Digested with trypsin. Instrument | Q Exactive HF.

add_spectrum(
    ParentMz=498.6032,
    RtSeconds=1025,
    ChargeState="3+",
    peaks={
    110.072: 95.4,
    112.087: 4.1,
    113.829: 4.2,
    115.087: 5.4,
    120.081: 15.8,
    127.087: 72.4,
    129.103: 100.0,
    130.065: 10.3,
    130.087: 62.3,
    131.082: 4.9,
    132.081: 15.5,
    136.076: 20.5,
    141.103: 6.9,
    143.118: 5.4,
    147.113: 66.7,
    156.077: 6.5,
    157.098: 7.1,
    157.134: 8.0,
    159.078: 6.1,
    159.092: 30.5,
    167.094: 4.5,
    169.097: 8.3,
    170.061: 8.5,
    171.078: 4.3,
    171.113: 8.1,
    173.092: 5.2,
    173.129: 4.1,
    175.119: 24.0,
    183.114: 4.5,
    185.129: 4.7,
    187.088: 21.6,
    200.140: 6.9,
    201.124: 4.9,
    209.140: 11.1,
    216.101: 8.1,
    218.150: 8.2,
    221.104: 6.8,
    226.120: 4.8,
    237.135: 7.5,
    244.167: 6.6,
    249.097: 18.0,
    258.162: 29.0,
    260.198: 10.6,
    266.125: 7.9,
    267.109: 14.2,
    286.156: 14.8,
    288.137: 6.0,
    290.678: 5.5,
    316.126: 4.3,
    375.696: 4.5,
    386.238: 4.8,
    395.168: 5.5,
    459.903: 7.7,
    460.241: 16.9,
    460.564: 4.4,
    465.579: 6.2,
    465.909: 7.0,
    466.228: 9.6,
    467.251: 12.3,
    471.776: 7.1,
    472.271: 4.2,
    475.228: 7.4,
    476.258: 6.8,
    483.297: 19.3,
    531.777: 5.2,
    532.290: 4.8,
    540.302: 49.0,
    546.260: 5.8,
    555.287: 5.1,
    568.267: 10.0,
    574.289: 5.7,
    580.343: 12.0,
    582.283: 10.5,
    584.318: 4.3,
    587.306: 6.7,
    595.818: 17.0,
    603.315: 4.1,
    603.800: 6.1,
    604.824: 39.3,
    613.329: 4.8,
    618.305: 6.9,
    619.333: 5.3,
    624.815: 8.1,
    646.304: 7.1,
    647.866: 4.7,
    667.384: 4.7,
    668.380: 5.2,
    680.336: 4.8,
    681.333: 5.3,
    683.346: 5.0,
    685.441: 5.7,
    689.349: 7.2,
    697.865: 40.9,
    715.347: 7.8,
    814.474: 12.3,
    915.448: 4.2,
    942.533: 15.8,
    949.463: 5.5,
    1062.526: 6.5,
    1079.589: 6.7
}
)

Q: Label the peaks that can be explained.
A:
* 110.07 = imm. H
* 112.09 = imm. R-NH3
* 129.10 = y1-H2O
* 130.09 = y1-NH3
* 147.11 = y1
* 157.13 = int(AL-CO)
* 159.09 = imm. W
* 173.09 = int(TA)
* 185.13 = int(AL)
* 249.10 = int(EH-H2O)
* 258.16 = a2
* 260.20 = y2
* 266.13 = int(HQ)
* 267.11 = int(EH)
* 286.16 = b2
* 395.17 = int(EHQ)
* 465.58 = y11+++
* 465.91 = y11+++ isotope
* 471.78 = y8++
* 540.30 = y9++
* 582.28 = b9++
* 595.82 = y10-H2O++
* 604.82 = y10++
* 685.44 = y6
* 689.35 = y11-NH3++
* 697.87 = y11++
* 814.47 = y7
* 942.53 = y8
* 1062.53 = b8
* 1079.59 = y9

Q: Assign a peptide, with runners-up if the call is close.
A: VWEHQERPTALK
Certainty: 0.99